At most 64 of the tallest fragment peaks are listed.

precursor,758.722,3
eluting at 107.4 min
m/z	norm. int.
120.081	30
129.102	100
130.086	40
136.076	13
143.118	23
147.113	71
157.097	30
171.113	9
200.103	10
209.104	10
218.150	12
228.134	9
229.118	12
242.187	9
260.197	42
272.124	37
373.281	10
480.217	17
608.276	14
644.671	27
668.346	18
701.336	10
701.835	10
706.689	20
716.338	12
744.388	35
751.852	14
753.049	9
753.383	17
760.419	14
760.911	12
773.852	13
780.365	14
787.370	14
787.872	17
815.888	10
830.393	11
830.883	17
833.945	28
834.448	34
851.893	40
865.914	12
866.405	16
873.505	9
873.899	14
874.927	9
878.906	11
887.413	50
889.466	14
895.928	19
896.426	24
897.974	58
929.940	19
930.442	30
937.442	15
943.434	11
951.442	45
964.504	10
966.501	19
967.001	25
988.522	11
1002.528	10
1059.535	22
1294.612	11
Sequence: [Carbamyl]-IDAHQFFERVDTAEAQIIK
How sure: 0.85
Close rivals: something unlisted, probability 0.15
Molecular formula: C101H156N28O32
Share of listed intensity explained: 69%
Bonds covered: 14 of 18
Neutral mass: 2273.144 Da
Stretches of unproven order: F6-V10
Marked peaks: 147.113 y1, 260.197 y2, 373.281 y3, 873.505 y8, 988.522 y9, 833.945 y14(2+), 897.974 y15(2+), 966.501 y16(2+), 644.671 y16(3+), 668.346 y17(3+), 1059.535 y18(2+), 706.689 y18(3+), 157.097 b1, 272.124 b2, 480.217 b4, 608.276 b5, 701.336 b11(2+), 751.852 b12(2+), 787.370 b13(2+), 851.893 b14(2+), 887.413 b15(2+), 951.442 b16(2+), 130.086 y1-17, 242.187 y2-18, 889.466 y15-17(2+), 878.906 b15-17(2+), 129.102 a1, 753.049 parent-17(3+), 200.103 int(AQ), 209.104 int(AH), 120.081 imm. F, 701.835 b11(2+) 13C, 753.383 parent-17(3+) 13C, 787.872 b13(2+) 13C, 834.448 y14(2+) 13C, 967.001 y16(2+) 13C

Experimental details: Enzymatic digestion was performed using trypsin. The measurements used Orbitrap Exploris 480 as the mass spectrometer and HCD for fragmentation.